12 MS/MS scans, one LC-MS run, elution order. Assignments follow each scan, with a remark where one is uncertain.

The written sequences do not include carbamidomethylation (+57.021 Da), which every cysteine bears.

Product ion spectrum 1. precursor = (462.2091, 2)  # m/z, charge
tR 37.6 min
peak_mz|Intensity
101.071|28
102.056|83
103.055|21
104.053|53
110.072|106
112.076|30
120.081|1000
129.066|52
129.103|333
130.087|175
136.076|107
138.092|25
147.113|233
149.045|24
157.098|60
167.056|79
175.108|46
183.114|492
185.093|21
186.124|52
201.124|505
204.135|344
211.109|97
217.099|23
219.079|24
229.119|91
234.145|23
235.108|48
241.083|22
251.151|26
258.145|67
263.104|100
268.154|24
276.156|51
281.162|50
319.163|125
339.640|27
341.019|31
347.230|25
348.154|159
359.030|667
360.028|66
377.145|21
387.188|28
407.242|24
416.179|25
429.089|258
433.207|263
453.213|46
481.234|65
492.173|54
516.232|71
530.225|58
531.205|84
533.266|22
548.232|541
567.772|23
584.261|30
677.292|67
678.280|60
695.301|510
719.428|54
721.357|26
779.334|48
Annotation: 147.113 y1, 204.135 y2, 319.163 y3, 433.207 y4, 548.232 y5, 695.301 y6, 348.154 y6(2+), 229.119 b2, 129.103 y1-H2O, 130.087 y1-NH3, 186.124 y2-H2O, 416.179 y4-NH3, 530.225 y5-H2O, 531.205 y5-NH3, 677.292 y6-H2O, 678.280 y6-NH3, 339.640 y6-NH3(2+), 211.109 b2-H2O, 102.056 a1, 201.124 a2, 235.108 int. FD-CO, 263.104 int. FD, 377.145 int. FDN, 492.173 int. FDND, 120.081 immonium F
Best candidate: EVFDNDGK
How sure: 0.99
Next best: nothing close
Precursor error: +0.5 ppm
Organism: Homo sapiens

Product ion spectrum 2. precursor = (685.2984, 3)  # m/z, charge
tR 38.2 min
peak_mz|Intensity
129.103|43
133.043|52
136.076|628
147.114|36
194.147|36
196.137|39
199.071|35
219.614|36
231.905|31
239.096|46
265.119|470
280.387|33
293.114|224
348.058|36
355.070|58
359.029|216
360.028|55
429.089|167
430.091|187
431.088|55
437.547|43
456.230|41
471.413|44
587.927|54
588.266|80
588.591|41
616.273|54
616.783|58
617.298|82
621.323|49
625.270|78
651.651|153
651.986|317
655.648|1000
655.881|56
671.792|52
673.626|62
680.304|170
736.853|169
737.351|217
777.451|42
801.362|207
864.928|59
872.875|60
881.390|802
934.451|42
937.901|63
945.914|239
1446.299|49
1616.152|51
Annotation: 147.114 y1, 616.273 y10(2+), 680.304 y11(2+), 736.853 y12(2+), 801.362 y13(2+), 881.390 y14(2+), 587.927 y14(3+), 945.914 y15(2+), 293.114 b2, 129.103 y1-H2O, 671.792 y11-NH3(2+), 872.875 y14-NH3(2+), 265.119 a2, 133.043 immonium C(cam), 136.076 immonium Y, 588.266 y14(3+) M+1, 737.351 y12(2+) M+1
Best candidate: YECEIQASRQHCESEK
How sure: 0.90
Next best: nothing close
Precursor error: +5.1 ppm
Organism: Homo sapiens

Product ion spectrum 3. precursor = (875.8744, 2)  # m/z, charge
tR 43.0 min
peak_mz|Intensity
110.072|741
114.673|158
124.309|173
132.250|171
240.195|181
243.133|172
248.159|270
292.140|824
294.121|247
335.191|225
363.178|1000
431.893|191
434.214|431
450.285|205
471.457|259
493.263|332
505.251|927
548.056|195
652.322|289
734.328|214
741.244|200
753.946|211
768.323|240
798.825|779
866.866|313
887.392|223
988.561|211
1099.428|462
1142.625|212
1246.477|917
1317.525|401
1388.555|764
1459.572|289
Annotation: 248.159 y2, 335.191 y3, 493.263 y5, 768.323 y7, 1099.428 y10, 1246.477 y11, 1317.525 y12, 1388.555 y13, 1459.572 y14, 798.825 y15(2+), 292.140 b3, 363.178 b4, 434.214 b5, 505.251 b6, 652.322 b7, 866.866 prec-H2O(2+), 110.072 immonium H
Best candidate: PGHAAAFSEDCDSASTK
How sure: 0.99
Next best: nothing close
Precursor error: +4.5 ppm
Organism: Homo sapiens

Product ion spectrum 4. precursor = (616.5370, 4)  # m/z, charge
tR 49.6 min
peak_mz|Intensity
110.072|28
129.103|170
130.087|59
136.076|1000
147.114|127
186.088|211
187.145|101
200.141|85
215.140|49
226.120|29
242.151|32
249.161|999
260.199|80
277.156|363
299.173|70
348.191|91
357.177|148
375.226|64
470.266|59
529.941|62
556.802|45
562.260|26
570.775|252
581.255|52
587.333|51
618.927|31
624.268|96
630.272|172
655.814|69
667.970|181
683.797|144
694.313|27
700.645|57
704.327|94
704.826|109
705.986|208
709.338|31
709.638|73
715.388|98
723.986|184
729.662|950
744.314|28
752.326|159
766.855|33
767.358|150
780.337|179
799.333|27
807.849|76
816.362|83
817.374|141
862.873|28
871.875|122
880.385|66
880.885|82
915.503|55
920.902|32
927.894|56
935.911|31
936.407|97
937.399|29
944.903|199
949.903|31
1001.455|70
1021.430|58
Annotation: 147.114 y1, 780.337 y7, 683.797 y13(2+), 752.326 y14(2+), 816.362 y15(2+), 880.385 y16(2+), 944.903 y17(2+), 630.272 y17(3+), 1001.455 y18(2+), 667.970 y18(3+), 729.662 y20(3+), 767.358 y21(3+), 277.156 b2, 348.191 b3, 705.986 b19(3+), 129.103 y1-H2O, 130.087 y1-NH3, 807.849 y15-NH3(2+), 871.875 y16-NH3(2+), 935.911 y17-H2O(2+), 249.161 a2, 186.088 int. AN, 299.173 int. LAN, 357.177 int. NIE, 110.072 immonium H, 136.076 immonium Y, 880.885 y16(2+) M+1
Best candidate: YLANIEQQHGNSGRN(deam)SESESNK
How sure: 0.60
Next best: YLANIEQQHGN(deam)SGRNSESESNK, 0.20; YLANIEQQHGNSGRNSESESN(deam)K, 0.20
Localization is not certain.
Organism: Homo sapiens

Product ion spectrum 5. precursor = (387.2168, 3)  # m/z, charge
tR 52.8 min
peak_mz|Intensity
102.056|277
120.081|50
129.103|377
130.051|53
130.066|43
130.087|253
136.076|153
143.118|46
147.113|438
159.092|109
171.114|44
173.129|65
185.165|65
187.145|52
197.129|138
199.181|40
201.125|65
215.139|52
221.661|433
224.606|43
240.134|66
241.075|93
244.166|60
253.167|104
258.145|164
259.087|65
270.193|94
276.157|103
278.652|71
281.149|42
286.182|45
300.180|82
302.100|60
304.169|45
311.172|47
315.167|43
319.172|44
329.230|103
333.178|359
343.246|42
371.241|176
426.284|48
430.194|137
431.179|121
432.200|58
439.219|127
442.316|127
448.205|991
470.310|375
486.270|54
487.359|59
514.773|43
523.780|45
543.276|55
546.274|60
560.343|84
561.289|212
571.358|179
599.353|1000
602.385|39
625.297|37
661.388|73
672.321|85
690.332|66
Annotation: 147.113 y1, 276.157 y2, 333.178 y3, 448.205 y4, 224.606 y4(2+), 561.289 y5, 281.149 y5(2+), 690.332 y6, 523.780 y9(2+), 270.193 b2, 371.241 b3, 470.310 b4, 599.353 b5, 300.180 b5(2+), 129.103 y1-H2O, 130.087 y1-NH3, 258.145 y2-H2O, 315.167 y3-H2O, 430.194 y4-H2O, 431.179 y4-NH3, 543.276 y5-H2O, 672.321 y6-H2O, 514.773 y9-H2O(2+), 253.167 b2-NH3, 343.246 a3, 442.316 a4, 571.358 a5, 173.129 int. TV-CO, 201.125 int. TV, 302.100 int. N(deam)GE, 486.270 int. RTVE, 102.056 immonium E
Best candidate: IRTVEIN(deam)GEK
How sure: 0.99
Next best: nothing close
Precursor error: +3.5 ppm
Organism: Homo sapiens

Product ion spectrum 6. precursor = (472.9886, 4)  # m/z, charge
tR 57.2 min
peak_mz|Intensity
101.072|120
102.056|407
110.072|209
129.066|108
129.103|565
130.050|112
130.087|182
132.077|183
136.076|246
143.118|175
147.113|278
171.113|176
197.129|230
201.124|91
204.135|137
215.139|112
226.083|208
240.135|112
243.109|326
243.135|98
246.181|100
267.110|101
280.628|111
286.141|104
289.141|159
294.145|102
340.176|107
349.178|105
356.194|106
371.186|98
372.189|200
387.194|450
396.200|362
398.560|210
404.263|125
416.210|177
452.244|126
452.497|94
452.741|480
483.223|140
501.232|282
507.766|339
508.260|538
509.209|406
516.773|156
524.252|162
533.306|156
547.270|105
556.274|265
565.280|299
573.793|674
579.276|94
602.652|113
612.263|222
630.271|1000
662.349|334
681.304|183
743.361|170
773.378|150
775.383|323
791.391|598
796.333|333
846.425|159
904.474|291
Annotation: 147.113 y1, 404.263 y3, 533.306 y4, 662.349 y5, 791.391 y6, 396.200 y6(2+), 904.474 y7, 452.741 y7(2+), 516.773 y8(2+), 573.793 y9(2+), 372.189 b3, 501.232 b4, 630.271 b5, 743.361 b6, 129.103 y1-H2O, 130.087 y1-NH3, 773.378 y6-H2O, 387.194 y6-H2O(2+), 507.766 y8-H2O(2+), 508.260 y8-NH3(2+), 565.280 y9-NH3(2+), 240.135 b2-NH3, 483.223 b4-H2O, 612.263 b5-H2O, 215.139 int. EI-CO, 243.109 int. NQ, 243.135 int. EI, 356.194 int. INQ, 101.072 immonium Q, 102.056 immonium E
Best candidate: KQDEEINQIEEERTK
How sure: 0.99
Next best: nothing close
Precursor error: +4.2 ppm
Organism: Homo sapiens

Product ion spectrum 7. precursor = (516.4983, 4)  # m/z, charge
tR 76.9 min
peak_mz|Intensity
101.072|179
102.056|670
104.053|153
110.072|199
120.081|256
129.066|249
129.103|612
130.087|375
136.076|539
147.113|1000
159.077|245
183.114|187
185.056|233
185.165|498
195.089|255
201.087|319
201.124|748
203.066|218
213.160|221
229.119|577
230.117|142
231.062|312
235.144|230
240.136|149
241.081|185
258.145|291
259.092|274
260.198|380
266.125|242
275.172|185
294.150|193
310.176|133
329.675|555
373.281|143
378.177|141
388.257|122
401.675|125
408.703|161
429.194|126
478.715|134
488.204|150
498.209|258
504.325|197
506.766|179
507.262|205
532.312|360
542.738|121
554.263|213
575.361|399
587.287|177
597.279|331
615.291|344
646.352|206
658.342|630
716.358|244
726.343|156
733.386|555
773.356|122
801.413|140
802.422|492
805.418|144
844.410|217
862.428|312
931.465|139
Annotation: 147.113 y1, 275.172 y2, 388.257 y3, 532.312 y5, 646.352 y6, 733.386 y7, 862.428 y8, 195.089 b2, 266.125 b3, 429.194 b4, 615.291 b6, 773.356 b8, 844.410 b9, 129.103 y1-H2O, 130.087 y1-NH3, 258.145 y2-NH3, 716.358 y7-NH3, 498.209 b5-H2O, 597.279 b6-H2O, 378.177 b8-H2O(2+), 542.738 b11-H2O(2+), 101.072 immonium Q, 102.056 immonium E, 110.072 immonium H, 136.076 immonium Y
Best candidate: GHAYSVTGAEEVESNGSLQK
How sure: 0.99
Next best: nothing close
Precursor error: +1.8 ppm
Organism: Homo sapiens

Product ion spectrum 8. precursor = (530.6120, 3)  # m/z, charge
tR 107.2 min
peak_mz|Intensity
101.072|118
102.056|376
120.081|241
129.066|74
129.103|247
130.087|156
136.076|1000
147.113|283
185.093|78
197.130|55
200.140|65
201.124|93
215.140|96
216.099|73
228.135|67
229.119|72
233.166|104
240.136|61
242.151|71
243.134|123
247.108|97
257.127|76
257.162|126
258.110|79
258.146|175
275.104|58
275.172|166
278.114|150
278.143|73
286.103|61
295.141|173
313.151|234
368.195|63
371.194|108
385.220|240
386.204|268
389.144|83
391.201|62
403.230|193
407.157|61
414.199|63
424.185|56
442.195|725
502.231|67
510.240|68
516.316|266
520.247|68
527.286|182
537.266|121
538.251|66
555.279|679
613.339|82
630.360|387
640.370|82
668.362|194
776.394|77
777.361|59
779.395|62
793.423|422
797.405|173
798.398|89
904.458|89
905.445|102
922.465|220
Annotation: 147.113 y1, 275.172 y2, 403.230 y3, 516.316 y4, 630.360 y5, 793.423 y6, 922.465 y7, 185.093 b2, 313.151 b3, 442.195 b4, 555.279 b5, 668.362 b6, 797.405 b7, 129.103 y1-H2O, 130.087 y1-NH3, 257.162 y2-H2O, 258.146 y2-NH3, 385.220 y3-H2O, 386.204 y3-NH3, 776.394 y6-NH3, 904.458 y7-H2O, 905.445 y7-NH3, 295.141 b3-H2O, 424.185 b4-H2O, 537.266 b5-H2O, 538.251 b5-NH3, 779.395 b7-H2O, 414.199 a4, 527.286 a5, 640.370 a6, 200.140 int. NI-CO, 215.140 int. EL-CO, 216.099 int. SQ, 228.135 int. NI, 242.151 int. IQ, 243.134 int. EL, 257.127 int. QQ, 258.110 int. QE, 278.114 int. YN, 371.194 int. QEL, 389.144 int. EYN-H2O, 391.201 int. YNI, 407.157 int. EYN, 101.072 immonium Q, 102.056 immonium E, 136.076 immonium Y
Best candidate: PSQELLEYNIQQK
How sure: 0.99
Next best: nothing close
Precursor error: +2.8 ppm
Organism: Homo sapiens

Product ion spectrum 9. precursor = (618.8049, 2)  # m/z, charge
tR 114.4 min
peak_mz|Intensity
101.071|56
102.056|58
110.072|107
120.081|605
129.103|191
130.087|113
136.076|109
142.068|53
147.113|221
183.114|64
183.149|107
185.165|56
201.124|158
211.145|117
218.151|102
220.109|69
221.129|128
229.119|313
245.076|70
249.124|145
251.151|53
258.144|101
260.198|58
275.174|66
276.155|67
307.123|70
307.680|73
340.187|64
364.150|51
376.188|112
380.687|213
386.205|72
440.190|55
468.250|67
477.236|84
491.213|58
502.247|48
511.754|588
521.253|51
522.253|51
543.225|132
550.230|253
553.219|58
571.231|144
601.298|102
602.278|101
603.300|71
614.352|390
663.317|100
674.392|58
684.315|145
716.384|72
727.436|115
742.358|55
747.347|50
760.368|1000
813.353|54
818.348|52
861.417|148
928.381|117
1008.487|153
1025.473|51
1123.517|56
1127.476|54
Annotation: 147.113 y1, 218.151 y2, 550.230 y5, 663.317 y6, 760.368 y7, 380.687 y7(2+), 861.417 y8, 1008.487 y9, 1123.517 y10, 229.119 b2, 376.188 b3, 477.236 b4, 129.103 y1-H2O, 130.087 y1-NH3, 742.358 y7-H2O, 201.124 a2, 183.149 int. PI-CO, 211.145 int. PI, 221.129 int. FT-CO, 249.124 int. FT, 364.150 int. DFT, 543.225 int. PIGCD, 120.081 immonium F
Best candidate: LDFTPIGCDAK
How sure: 0.99
Next best: nothing close
Precursor error: +7.8 ppm
Organism: Homo sapiens

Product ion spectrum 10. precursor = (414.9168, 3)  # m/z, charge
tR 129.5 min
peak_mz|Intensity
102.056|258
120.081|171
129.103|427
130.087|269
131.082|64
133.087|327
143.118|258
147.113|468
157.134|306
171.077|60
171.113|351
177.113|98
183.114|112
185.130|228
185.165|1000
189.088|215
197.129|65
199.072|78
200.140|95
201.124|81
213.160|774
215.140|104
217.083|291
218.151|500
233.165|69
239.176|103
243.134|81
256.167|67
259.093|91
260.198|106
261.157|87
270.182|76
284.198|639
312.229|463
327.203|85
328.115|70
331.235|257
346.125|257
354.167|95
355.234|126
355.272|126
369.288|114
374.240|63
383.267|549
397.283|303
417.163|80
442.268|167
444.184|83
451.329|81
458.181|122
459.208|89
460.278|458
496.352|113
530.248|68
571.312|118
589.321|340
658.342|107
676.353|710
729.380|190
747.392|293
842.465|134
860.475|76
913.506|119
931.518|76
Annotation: 147.113 y1, 218.151 y2, 331.235 y3, 460.278 y4, 589.321 y5, 676.353 y6, 747.392 y7, 860.475 y8, 931.518 y9, 213.160 b2, 312.229 b3, 383.267 b4, 496.352 b5, 129.103 y1-H2O, 130.087 y1-NH3, 200.140 y2-H2O, 201.124 y2-NH3, 442.268 y4-H2O, 571.312 y5-H2O, 658.342 y6-H2O, 729.380 y7-H2O, 842.465 y8-H2O, 913.506 y9-H2O, 185.165 a2, 355.272 a4, 143.118 int. VA-CO, 157.134 int. AL-CO, 171.113 int. VA, 185.130 int. AL, 189.088 int. SE-CO, 199.072 int. SE-H2O, 215.140 int. EL-CO, 217.083 int. SE, 243.134 int. EL, 256.167 int. ALA, 259.093 int. EE, 284.198 int. LVA, 328.115 int. SEE-H2O, 346.125 int. SEE, 355.234 int. VALA, 397.283 int. LVAL, 417.163 int. ASEE, 459.208 int. SEEL, 102.056 immonium E
Best candidate: VLVALASEELAK
How sure: 0.99
Next best: nothing close
Precursor error: +4.4 ppm
Organism: Homo sapiens

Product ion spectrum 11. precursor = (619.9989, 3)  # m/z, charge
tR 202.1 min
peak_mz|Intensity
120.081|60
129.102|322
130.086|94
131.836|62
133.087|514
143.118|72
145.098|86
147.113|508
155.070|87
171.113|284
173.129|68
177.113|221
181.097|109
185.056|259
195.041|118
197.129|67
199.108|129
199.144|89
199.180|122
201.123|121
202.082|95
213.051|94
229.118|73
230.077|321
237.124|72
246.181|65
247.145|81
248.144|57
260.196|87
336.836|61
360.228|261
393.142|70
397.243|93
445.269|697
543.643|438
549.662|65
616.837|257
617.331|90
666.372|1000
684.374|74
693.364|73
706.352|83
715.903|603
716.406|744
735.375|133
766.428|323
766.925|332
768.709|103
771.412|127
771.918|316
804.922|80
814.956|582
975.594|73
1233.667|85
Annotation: 147.113 y1, 246.181 y2, 445.269 y7(2+), 616.837 y10(2+), 666.372 y11(2+), 715.903 y12(2+), 766.428 y13(2+), 814.956 y14(2+), 543.643 y14(3+), 230.077 b2, 129.102 y1-H2O, 130.086 y1-NH3, 213.051 b2-NH3, 202.082 a2, 171.113 int. PT-CO, 173.129 int. TV-CO, 181.097 int. PT-H2O, 199.108 int. PT, 199.144 int. VV, 201.123 int. TV, 229.118 int. VE, 397.243 int. PTVV, 716.406 y12(2+) M+1, 766.925 y13(2+) M+1
Best candidate: DNPTVVVEDLRLCTVK
How sure: 0.99
Next best: nothing close
Precursor error: +4.4 ppm
Organism: Homo sapiens

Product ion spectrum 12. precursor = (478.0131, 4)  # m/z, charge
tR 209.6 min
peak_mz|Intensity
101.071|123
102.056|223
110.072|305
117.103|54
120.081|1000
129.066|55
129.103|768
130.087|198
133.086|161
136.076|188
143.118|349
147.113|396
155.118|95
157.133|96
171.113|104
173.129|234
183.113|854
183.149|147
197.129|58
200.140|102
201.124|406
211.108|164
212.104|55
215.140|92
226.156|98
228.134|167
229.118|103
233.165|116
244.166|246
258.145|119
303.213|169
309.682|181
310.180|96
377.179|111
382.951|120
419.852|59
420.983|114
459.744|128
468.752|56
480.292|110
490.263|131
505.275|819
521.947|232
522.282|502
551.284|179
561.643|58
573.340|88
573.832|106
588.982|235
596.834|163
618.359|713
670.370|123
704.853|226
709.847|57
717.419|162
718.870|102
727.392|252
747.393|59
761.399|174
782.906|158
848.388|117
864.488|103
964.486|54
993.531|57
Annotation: 147.113 y1, 303.213 y2, 505.275 y4, 618.359 y5, 309.682 y5(2+), 717.419 y6, 864.488 y7, 993.531 y8, 596.834 y10(2+), 670.370 y11(2+), 727.392 y12(2+), 420.983 y14(4+), 229.118 b2, 129.103 y1-H2O, 130.087 y1-NH3, 718.870 y12-NH3(2+), 782.906 y13-NH3(2+), 211.108 b2-H2O, 310.180 b3-H2O, 102.056 a1, 201.124 a2, 200.140 int. AK, 228.134 int. VQ, 258.145 int. KE, 101.071 immonium Q, 120.081 immonium F
Best candidate: EVVQNFAKEFVISDRK
How sure: 0.99
Next best: nothing close
Precursor error: +6.7 ppm
Organism: Homo sapiens

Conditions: Taxon: Homo sapiens. Recorded for this sample: material: colorectal tissue, microdissected cells (FFPE); clinical group: adenoma. Protease: trypsin. Precursor fragmentation: HCD.